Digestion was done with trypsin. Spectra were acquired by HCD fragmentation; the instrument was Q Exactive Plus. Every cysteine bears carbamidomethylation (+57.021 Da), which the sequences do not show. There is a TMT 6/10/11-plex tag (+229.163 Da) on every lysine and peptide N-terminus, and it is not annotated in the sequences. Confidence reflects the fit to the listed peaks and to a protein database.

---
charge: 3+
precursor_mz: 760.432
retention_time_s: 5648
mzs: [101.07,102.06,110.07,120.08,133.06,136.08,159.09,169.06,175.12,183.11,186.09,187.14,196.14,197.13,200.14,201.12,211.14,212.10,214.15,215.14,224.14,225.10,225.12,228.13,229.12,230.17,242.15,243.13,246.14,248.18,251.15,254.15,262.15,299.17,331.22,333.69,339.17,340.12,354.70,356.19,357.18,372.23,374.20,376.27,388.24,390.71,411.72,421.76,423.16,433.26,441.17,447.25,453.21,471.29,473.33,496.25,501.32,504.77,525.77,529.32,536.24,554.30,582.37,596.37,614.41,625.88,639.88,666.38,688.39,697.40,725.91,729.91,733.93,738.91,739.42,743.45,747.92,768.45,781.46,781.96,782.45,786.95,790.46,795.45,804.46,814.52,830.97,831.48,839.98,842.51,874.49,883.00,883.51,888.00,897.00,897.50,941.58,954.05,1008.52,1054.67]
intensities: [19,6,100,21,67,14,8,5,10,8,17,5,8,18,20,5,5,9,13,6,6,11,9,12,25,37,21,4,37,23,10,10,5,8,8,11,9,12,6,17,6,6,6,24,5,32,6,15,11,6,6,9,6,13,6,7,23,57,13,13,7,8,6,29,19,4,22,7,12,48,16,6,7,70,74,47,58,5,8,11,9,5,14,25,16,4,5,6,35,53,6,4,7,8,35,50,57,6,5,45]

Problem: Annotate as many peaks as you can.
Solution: 133.06 = y1 +N | 246.14 = y2 +L | 374.20 = y3 +Q | 331.22 = b1 +T | 388.24 = b2 +G | 501.32 = b3 +L | 614.41 = b4 +I | 743.45 = b5 +E | 842.51 = b6 +V | 941.58 = b7 +V | 1054.67 = b8 +L | 596.37 = b9^2 +H | 639.88 = b10^2 +S | 697.40 = b11^2 +D | 747.92 = b12^2 +T | 804.46 = b13^2 +I | 839.98 = b14^2 +A | 897.00 = b15^2 +N | 228.13 = y2-H2O | 229.12 = y2-NH3 | 356.19 = y3-H2O | 357.18 = y3-NH3 | 688.39 = b11-H2O^2 | 738.91 = b12-H2O^2 | 795.45 = b13-H2O^2 | 830.97 = b14-H2O^2 | 888.00 = b15-H2O^2 | 473.33 = a3 | 814.52 = a6 | 186.09 = int(AN) | 187.14 = int(TI-CO) | 197.13 = int(TI-H2O) | 214.15 = int(IQ-CO) | 215.14 = int(TI) | 225.10 = int(HS) | 225.12 = int(IE-H2O) | 242.15 = int(IQ) | 243.13 = int(IE) | 251.15 = int(LH) | 299.17 = int(IAN) | 340.12 = int(HSD) | 441.17 = int(HSDT) | 453.21 = int(LHSD) | 101.07 = imm. Q | 102.06 = imm. E | 110.07 = imm. H | 230.17 = cleaved tag | 739.42 = b12-H2O^2 isotope | 831.48 = b14-H2O^2 isotope | 897.50 = b15^2 isotope

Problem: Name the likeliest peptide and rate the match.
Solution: TGLIEVVLHSDTIANIQLN
Conf.: almost certain

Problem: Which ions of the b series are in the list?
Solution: b1, b2, b3, b4, b5, b6, b7, b8, b9, b10, b11, b12, b13, b14 and b15.

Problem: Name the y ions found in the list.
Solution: y1, y2 and y3.

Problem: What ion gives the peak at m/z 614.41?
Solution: m/z 614.41 = b4; the first 4 residues (TGLI), charge 1+.